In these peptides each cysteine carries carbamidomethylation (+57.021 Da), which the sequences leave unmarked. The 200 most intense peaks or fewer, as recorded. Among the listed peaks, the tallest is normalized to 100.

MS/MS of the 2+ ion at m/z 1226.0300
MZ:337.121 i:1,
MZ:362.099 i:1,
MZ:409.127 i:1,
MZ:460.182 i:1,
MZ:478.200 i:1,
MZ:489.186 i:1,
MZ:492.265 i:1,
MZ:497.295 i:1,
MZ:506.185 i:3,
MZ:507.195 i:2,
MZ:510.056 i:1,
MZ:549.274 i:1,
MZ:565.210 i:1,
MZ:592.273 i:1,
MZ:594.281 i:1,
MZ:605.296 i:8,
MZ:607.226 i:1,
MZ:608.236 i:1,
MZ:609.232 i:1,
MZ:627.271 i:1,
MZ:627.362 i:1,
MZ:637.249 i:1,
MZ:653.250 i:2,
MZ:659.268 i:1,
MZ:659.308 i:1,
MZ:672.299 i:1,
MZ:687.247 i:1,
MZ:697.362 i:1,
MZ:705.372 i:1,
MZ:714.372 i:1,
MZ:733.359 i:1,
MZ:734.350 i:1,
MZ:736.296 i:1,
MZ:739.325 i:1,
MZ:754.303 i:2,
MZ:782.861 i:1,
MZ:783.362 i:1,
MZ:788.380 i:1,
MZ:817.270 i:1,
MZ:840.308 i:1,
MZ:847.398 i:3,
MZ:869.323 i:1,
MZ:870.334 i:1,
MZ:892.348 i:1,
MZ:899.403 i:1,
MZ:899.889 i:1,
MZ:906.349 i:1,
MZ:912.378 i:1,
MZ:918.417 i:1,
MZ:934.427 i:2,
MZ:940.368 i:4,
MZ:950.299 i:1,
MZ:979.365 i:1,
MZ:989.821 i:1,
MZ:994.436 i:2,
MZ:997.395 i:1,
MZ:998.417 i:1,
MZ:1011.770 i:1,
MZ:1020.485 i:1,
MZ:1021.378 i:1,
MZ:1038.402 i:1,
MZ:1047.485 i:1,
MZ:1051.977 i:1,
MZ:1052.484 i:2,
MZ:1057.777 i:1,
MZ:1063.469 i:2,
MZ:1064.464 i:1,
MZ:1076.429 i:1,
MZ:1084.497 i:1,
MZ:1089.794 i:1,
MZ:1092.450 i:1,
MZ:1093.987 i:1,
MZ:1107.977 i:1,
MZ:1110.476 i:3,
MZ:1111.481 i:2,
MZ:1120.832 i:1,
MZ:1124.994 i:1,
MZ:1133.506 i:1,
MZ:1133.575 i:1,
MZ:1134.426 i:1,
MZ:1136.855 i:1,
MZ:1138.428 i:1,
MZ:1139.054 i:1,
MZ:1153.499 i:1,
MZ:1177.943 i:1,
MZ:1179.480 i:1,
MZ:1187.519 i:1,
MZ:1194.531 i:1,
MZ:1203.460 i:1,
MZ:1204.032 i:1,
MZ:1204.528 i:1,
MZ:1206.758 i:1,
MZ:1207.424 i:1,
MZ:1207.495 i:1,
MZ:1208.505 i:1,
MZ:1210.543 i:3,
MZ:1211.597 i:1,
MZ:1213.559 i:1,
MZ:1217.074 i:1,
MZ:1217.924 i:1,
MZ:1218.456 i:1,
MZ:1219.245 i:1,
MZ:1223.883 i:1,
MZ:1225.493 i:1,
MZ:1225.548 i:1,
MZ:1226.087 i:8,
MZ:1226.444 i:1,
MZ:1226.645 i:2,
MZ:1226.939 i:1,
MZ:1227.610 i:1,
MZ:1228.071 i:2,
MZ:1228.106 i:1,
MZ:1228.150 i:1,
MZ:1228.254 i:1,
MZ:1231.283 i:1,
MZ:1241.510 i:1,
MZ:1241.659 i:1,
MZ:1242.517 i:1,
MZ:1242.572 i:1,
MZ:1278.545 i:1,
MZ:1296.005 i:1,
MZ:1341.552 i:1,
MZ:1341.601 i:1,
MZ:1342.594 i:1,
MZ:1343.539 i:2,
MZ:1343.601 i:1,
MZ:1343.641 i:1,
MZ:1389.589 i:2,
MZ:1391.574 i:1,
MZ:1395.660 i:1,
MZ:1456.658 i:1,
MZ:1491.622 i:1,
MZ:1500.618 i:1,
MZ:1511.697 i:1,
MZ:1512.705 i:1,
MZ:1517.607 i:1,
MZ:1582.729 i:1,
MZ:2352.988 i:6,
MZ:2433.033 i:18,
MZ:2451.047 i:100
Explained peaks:
mz,ion
605.296,y6
733.359,y8
847.398,y9
934.427,y10
1063.469,y11
1210.543,y12
1341.601,y13
1511.697,y15
1582.729,y16
899.889,y18^2
1124.994,y22^2
506.185,b5
653.250,b6
754.303,b7
869.323,b8
940.368,b9
997.395,b10
1110.476,b11
1241.510,b12
1517.607,b14
659.308,y7-17
782.861,y16-18^2
736.296,b7-18
979.365,b10-18
1092.450,b11-18
2451.047,parent
783.362,y16-18^2+i
1064.464,y11+i
1111.481,b11+i
1242.517,b12+i
1342.594,y13+i
1343.601,y13+2i
1512.705,y15+i
Candidate sequences:
* DSM(+15.99)GVFTDAGLMFESNGAGGTNTR | probable
Precursor mass error: -1.0 ppm; Bond coverage: 14 of 23; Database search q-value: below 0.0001; Stretches of unproven order: D1-S2, M3-V5, G17-A18, G19-R24

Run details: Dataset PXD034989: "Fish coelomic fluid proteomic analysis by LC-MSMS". enzyme=trypsin. MS/MS acquired on timsTOF Pro.